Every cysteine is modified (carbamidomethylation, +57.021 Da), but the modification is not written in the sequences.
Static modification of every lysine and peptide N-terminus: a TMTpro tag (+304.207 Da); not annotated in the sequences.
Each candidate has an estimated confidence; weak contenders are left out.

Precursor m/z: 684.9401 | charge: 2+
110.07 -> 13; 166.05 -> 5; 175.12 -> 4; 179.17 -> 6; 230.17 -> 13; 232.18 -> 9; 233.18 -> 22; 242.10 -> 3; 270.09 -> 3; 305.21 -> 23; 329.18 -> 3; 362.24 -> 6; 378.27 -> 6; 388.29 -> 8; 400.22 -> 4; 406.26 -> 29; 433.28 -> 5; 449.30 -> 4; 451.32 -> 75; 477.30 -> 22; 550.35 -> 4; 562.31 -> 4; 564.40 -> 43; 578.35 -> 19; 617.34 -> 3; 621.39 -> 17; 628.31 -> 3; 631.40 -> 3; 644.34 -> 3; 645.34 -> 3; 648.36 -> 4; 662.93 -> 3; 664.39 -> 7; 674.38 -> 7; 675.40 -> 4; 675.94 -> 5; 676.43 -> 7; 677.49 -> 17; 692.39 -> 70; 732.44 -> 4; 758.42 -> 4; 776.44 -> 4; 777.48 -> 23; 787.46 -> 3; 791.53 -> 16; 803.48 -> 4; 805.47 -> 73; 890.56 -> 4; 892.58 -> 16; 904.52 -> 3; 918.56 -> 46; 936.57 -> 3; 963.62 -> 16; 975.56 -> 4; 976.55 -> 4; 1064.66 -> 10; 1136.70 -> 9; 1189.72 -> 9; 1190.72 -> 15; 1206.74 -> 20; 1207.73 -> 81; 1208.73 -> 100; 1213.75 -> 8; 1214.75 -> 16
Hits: {"TATNLLK": "70%", "TATNIIK": "25%"}
Ions assigned (best match):
| m/z | ion |
|---|---|
| 451.32 | y1 |
| 805.47 | b5 |
| 692.39 | b4 |
| 918.56 | b6 |
| 564.40 | y2 |
| 406.26 | b1 |
| 777.48 | a5 |
| 305.21 | intact tag |
| 477.30 | b2 |
| 578.35 | b3 |
| 677.49 | y3 |
| 791.53 | y4 |
| 963.62 | y6 |
| 892.58 | y5 |
| 676.43 | prec-NH3++ |
| 664.39 | a4 |
| 674.38 | b4-H2O |
| 378.27 | a1 |
| 675.94 | prec-H2O++ |
| 400.22 | int. ATNL |
| 550.35 | a3 |
| 890.56 | a6 |
| 449.30 | a2 |
| 329.18 | int. TNL |
| 787.46 | b5-H2O |

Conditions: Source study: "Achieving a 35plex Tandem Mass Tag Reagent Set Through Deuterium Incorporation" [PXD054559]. Sample from Homo sapiens. Sample conditions: material: cells. Peptides were generated by digestion with trypsin. The peptide ions were fragmented by HCD.